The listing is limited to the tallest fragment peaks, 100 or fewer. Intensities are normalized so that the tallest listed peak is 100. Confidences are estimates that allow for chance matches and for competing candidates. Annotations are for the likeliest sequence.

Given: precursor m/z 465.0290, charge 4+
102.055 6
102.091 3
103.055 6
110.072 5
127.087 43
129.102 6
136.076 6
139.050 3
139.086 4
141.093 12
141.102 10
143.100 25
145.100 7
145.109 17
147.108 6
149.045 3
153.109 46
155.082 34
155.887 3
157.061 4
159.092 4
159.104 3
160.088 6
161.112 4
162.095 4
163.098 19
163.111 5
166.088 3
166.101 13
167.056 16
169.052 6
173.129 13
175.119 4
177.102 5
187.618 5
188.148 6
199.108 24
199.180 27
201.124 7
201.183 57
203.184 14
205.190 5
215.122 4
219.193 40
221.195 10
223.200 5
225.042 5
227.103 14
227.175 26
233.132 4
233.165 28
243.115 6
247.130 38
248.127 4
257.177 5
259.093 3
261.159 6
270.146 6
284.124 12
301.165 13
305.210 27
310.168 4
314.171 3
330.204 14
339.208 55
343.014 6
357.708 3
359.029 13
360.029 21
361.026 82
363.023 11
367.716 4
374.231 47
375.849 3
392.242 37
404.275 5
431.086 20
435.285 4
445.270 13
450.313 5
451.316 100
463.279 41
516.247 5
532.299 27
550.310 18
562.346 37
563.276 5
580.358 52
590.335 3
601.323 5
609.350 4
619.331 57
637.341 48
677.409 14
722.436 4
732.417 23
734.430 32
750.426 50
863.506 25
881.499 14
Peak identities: immonium E 102.055, internal-GPE 284.124, cleaved tag 305.210, y3-H2O^2 330.204, y3^2 339.208, y4^2 367.716, b1 392.242, a2 435.285, b2-H2O 445.270, y1 451.316, b2 463.279, b3-H2O 532.299, b3 550.310, y2-H2O 562.346, y2 580.358, a4 609.350, b4-H2O 619.331, b4 637.341, y3 677.409, b5-H2O 732.417, y4 734.430, b5 750.426, b6 863.506, y5 881.499
Best hit: (+304.21)-SASSLILFGPEK(+304.21)
Match confidence: 0.99
Mods: an iTRAQ 8-plex tag on the N-terminus and an iTRAQ 8-plex tag on K12; Theoretical neutral mass: 1856.0869 Da; Precursor error: +0.0 ppm; Matched intensity: 43%; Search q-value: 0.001; Neutral mass: 1856.087 Da

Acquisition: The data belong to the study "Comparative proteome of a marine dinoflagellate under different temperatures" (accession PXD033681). Sample species: Prorocentrum donghaiense. Conditions of this sample: material: cells; medium: K medium in filtered seawater (30 psu); itraq mix: 19, 22, 25 and 28 °C, two biological replicates each. Cleaved with trypsin. Acquisition details: instrument Q Exactive, fragmentation HCD.